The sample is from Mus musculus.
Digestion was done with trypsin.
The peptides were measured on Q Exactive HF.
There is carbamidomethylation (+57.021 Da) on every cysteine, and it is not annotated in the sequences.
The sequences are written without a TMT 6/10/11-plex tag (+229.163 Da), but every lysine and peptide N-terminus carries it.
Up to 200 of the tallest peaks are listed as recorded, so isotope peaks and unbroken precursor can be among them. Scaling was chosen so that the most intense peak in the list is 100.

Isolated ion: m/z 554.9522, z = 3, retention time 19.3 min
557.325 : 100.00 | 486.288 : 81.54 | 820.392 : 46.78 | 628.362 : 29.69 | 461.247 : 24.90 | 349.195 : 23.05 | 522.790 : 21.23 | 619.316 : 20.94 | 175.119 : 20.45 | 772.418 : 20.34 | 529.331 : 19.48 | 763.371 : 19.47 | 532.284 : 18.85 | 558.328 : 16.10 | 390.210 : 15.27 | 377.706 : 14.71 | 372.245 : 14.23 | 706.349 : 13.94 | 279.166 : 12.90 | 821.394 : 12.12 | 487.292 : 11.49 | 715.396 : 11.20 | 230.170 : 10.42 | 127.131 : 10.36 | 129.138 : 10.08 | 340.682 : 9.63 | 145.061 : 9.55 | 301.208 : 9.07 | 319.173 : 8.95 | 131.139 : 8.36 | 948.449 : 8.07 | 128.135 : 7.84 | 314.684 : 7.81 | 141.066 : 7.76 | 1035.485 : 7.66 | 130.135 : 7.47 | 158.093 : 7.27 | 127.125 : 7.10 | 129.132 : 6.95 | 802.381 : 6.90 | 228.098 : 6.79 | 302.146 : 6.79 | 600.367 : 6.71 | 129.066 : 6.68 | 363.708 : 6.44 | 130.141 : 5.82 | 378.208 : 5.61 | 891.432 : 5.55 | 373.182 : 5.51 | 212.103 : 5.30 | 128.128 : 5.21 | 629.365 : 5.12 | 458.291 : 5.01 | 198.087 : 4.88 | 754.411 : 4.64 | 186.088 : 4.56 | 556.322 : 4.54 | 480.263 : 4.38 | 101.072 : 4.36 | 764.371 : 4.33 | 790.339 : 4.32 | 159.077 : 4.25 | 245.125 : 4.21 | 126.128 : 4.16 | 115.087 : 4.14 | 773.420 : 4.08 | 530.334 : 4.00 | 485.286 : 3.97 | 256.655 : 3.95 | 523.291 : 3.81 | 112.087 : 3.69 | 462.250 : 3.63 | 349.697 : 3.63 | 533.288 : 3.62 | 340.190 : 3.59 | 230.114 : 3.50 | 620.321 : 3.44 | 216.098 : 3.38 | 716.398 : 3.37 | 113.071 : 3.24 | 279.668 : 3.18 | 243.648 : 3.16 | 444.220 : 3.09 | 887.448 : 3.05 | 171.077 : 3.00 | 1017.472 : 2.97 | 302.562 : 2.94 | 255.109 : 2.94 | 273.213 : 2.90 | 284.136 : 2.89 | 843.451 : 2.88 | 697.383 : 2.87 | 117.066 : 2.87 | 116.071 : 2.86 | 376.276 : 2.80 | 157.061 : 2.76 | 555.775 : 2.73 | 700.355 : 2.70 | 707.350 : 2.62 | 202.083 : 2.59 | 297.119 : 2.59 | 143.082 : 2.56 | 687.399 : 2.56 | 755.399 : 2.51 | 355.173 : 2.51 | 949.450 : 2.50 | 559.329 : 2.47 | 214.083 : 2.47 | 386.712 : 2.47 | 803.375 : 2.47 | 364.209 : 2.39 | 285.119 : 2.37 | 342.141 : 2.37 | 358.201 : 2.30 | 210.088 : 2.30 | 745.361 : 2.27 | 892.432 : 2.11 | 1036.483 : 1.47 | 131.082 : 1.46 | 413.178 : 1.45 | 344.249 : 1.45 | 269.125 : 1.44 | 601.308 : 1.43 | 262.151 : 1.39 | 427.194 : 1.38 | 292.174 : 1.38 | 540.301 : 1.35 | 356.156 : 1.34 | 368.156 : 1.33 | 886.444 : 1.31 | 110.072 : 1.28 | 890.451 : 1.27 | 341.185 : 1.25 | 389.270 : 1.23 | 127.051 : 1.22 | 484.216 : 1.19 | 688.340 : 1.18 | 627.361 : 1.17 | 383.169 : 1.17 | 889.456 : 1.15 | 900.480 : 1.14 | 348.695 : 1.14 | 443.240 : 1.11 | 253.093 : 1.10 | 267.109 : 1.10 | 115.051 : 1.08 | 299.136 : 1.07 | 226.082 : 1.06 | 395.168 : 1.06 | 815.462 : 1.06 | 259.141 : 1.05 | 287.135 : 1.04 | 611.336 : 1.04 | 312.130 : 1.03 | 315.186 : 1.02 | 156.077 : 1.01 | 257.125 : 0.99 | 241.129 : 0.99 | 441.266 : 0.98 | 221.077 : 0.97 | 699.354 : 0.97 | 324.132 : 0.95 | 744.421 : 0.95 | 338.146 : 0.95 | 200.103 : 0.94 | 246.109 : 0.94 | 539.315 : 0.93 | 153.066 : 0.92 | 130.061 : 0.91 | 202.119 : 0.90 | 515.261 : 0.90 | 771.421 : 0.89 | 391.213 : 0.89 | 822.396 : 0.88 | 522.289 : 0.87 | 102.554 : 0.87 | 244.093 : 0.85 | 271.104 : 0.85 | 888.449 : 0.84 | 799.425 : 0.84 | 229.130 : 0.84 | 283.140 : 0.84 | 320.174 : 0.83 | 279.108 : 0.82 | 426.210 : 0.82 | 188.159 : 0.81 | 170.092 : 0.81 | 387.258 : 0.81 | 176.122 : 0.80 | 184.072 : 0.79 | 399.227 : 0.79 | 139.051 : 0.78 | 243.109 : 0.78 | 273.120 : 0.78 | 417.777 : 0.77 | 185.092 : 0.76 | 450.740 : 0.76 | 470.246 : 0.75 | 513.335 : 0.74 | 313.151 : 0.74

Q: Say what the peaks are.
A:
175.119  y1 +R
262.151  y2 +S
319.173  y3 +G
390.210  y4 +A
461.247  y5 +A
532.284  y6 +A
619.316  y7 +S
706.349  y8 +S
763.371  y9 +G
820.392  y10 +G
891.432  y11 +A
948.449  y12 +G
1035.485  y13 +S
301.208  b1 +A
372.245  b2 +A
486.288  b3 +N
557.325  b4 +A
628.362  b5 +A
715.396  b6 +S
772.418  b7 +G
843.451  b8 +A
900.480  b9 +G
158.093  y1-NH3
245.125  y2-NH3
302.146  y3-NH3
373.182  y4-NH3
443.240  y5-H2O
444.220  y5-NH3
515.261  y6-NH3
601.308  y7-H2O
688.340  y8-H2O
745.361  y9-H2O
802.381  y10-H2O
1017.472  y13-H2O
539.315  b4-H2O
540.301  b4-NH3
611.336  b5-NH3
697.383  b6-H2O
754.411  b7-H2O
273.213  a1
344.249  a2
458.291  a3
529.331  a4
600.367  a5
687.399  a6
744.421  a7
815.462  a8
101.072  internal GA-CO
115.051  internal GG
115.087  internal AA-CO
117.066  internal SG-CO
127.051  internal SG-H2O
129.066  internal GA
131.082  internal AS-CO
141.066  internal AS-H2O
143.082  internal AA
145.061  internal SG
159.077  internal AS
184.072  internal GGS-H2O
186.088  internal AN
198.087  internal ASG-H2O
200.103  internal AAG
202.083  internal GGS
212.103  internal AAS-H2O
216.098  internal ASG
228.098  internal SSA-H2O
230.114  internal AAS
243.109  internal GAGG
246.109  internal SSA
257.125  internal ANA
273.120  internal SGAG
287.135  internal AASG
112.087  imm R-NH3
230.170  whole tag
126.128  reporter
127.125  reporter
127.131  reporter
128.128  reporter
128.135  reporter
129.132  reporter
129.138  reporter
130.135  reporter
130.141  reporter
131.139  reporter
176.122  y1 iso1
320.174  y3 iso1
391.213  y4 iso1
462.250  y5 iso1
487.292  b3 iso1
530.334  a4 iso1
533.288  y6 iso1
558.328  b4 iso1
559.329  b4 iso2
620.321  y7 iso1
629.365  b5 iso1
707.350  y8 iso1
716.398  b6 iso1
764.371  y9 iso1
773.420  b7 iso1
821.394  y10 iso1
822.396  y10 iso2
892.432  y11 iso1
949.450  y12 iso1
1036.483  y13 iso1

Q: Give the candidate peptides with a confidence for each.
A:
- AANAASGAGGSSAAAGSR | 99%